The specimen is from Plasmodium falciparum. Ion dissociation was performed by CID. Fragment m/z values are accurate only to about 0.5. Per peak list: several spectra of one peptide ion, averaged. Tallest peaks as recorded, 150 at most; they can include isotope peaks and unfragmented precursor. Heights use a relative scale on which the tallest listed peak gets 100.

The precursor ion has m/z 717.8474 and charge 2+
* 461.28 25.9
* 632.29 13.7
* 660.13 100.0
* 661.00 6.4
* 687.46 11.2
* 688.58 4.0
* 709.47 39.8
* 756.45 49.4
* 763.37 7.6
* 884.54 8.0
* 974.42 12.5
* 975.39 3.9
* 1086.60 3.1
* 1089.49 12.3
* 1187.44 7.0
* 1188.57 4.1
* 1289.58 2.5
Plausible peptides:
1) YSSDKS(ph)IINVTK: toss-up, 60%
2) YS(ph)SDKSIINVTK: long shot, 20%
3) YSS(ph)DKSIINVTK: long shot, 15%
Too few site-determining ions to place the modification firmly.
Explained peaks (top candidate):
- 756.45: y7-H3PO4
- 461.28: y4
- 974.42: b8
- 1089.49: b10-H3PO4
- 687.46: y6
- 884.54: y8-H3PO4
- 763.37: b7-H3PO4
- 1187.44: b10
- 1188.57: b10 isotope
- 688.58: y6 isotope
- 975.39: b8 isotope
- 1086.60: y10-H3PO4